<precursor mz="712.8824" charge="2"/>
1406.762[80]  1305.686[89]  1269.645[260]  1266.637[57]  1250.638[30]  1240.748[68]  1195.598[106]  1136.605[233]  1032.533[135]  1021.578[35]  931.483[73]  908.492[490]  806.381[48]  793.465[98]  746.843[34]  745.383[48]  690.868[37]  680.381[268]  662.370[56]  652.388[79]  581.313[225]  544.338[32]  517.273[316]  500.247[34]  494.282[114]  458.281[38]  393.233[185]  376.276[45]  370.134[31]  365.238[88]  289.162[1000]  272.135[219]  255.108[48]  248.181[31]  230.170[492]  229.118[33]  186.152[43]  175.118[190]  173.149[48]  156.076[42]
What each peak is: y1 +R (175.118); y2 +N (289.162); y4 +LD (517.273); y6 +LD (745.383); y8 +SV (931.483); y9 +T (1032.533); b1 +[+229.1629]-Y (393.233); b2 +T (494.282); b3 +S (581.313); b4 +V (680.381); b5 +L (793.465); b6 +D (908.492); b7 +L (1021.578); b8 +D (1136.605); b9 +N (1250.638); y2-NH3 (272.135); y4-NH3 (500.247); b4-H2O (662.370); a1 (365.238); a4 (652.388); int LD (229.118); intact tag (230.170)
Interpretation: [+229.1629]-YTSVLDLDNR, 0.99
Chemical formula: C59[13C]4H102N15[15N]O21 | Matched intensity: 80% | Cleavages seen: 9 of 9 | From protein: SMCR8-C9orf72 complex subunit (SMCR8, A0A8C0R9I0) | Position in protein: 804-813 | Taxon: Canis lupus | Precursor neutral mass: 1423.750 Da | Residues the ladder does not order: none

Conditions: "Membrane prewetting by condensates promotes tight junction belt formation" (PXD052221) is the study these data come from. The sample derives from Canis lupus familiaris. Experimental condition: strain: MDCK-II. The digesting enzyme was trypsin. Mass spectrometer: Orbitrap Fusion Lumos.